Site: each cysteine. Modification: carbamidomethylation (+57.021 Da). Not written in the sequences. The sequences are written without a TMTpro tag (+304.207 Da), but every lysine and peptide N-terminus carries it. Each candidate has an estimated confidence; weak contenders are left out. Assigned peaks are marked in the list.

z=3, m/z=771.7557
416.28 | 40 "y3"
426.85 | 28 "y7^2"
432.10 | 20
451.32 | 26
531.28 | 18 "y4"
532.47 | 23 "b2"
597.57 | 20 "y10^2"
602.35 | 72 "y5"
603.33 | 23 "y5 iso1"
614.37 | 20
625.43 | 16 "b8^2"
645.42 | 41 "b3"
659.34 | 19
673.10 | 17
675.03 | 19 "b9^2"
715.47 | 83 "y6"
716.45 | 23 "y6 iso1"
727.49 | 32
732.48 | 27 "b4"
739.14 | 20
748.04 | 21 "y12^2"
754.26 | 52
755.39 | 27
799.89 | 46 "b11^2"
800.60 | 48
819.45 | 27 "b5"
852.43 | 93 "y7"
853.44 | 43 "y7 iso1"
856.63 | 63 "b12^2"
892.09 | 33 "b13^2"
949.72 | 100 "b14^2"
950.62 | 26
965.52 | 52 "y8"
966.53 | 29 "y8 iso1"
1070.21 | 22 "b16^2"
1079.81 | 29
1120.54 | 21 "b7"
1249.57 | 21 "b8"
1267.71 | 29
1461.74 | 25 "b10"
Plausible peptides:
1. NLLSSWDEVIHIADQLR (99%)
Elemental formula: C97[13C]7H166N26[15N]2O31 | Monoisotopic mass: 2312.2449 Da | Error: +0.1 ppm | Intensity explained: 74% | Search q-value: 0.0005 | Protein match: Tubulin-specific chaperone E (TBCE, Q15813) | Organism: Homo sapiens

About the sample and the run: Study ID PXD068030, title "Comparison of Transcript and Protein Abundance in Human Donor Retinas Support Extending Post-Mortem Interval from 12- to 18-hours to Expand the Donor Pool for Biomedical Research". The sample analysed here came from Homo sapiens. Conditions of this sample: material: retina (macular punch inferior to fovea); mixed in multiplex: post-mortem interval 12 h and 18 h, 7 donors; fraction: high pH fraction 30% acetonitrile. The proteins underwent trypsin digestion. Peptides were fragmented with CID and the spectra were recorded on Orbitrap Eclipse. MS2 resolution: low (0.5 m/z tolerance).